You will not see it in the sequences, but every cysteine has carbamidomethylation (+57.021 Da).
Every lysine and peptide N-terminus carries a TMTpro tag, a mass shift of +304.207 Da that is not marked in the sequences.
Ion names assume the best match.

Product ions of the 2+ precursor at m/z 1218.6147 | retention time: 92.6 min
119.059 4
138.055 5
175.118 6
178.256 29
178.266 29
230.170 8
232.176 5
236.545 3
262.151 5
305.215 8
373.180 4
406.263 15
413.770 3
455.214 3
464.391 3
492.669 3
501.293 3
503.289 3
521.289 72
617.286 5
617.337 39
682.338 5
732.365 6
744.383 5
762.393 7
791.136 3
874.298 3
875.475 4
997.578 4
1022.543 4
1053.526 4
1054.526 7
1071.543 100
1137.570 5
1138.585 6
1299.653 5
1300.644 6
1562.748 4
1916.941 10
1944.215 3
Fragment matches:
  175.12 y1
  262.15 y2
  305.22 tag ion
  373.18 y3-NH3
  406.26 b1
  455.21 int(DPLE)
  503.29 y4
  521.29 b2
  617.34 y5
  682.34 int(PLEDNI)
  732.37 y6
  744.38 b5-H2O
  762.39 b5
  875.48 b6
  1022.54 b7
  1053.53 y9-H2O
  1054.53 y9-NH3
  1071.54 y9
  1137.57 b8
  1299.65 y11
Best hit: TDPGSIFDIDPLEDNIQSR
Probability: 99%
Formula: C99[13C]7H167N25[15N]2O38 | Monoisotopic mass: 2435.2141 Da | Intensity explained: 68% | Backbone bonds with an ion: 12 of 18 | Organism: Mus musculus

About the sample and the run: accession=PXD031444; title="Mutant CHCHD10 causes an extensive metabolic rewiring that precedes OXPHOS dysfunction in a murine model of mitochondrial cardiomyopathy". Derived from Mus musculus. The sample: material: heart. The protease used was trypsin. Mass spectrometer Orbitrap Fusion Lumos, fragmentation HCD.